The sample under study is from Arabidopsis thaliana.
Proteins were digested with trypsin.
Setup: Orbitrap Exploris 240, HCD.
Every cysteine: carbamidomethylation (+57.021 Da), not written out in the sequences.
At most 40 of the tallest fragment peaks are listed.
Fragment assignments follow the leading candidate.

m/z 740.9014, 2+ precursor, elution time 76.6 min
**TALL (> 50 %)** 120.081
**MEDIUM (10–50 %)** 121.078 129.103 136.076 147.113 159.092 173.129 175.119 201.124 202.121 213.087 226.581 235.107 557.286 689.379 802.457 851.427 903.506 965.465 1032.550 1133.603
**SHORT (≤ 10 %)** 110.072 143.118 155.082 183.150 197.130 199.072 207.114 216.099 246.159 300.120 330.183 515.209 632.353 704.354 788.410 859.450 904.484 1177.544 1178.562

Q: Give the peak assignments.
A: y1 (175.119) | y2 (246.159) | y5 (632.353) | y6 (689.379) | y7 (802.457) | y8 (903.506) | y9 (1032.550) | y10 (1133.603) | b2 (235.107) | b3-H2O (330.183) | a2 (207.114) | SI-CO internal (173.129) | SI internal (201.124) | imm F (120.081)

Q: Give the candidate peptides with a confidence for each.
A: FSITETLGCILAR - 99%

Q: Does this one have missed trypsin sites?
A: The peptide contains none.